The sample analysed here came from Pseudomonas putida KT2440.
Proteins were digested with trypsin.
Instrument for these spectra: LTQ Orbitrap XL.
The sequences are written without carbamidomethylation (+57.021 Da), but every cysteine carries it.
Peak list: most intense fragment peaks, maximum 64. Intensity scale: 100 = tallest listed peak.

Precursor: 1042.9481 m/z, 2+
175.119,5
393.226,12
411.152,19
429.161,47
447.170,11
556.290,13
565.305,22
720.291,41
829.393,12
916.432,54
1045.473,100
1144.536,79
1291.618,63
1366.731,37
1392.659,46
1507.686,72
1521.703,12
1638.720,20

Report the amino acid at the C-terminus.
The residue is arginine (R).

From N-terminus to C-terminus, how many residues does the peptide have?
Residue count: 17.

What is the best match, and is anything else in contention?
ETDTMDTFVESSWYFAR (99%)

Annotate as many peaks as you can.
1045.473: y8, 1144.536: y9, 1507.686: y12, 1291.618: y10, 916.432: y7, 429.161: b4-H2O, 1392.659: y11, 1638.720: y13, 556.290: y4, 393.226: y3, 829.393: y6, 447.170: b4, 175.119: y1

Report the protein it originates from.
Leucine--tRNA ligase (leuS, Q88DN1), residues 493 to 509.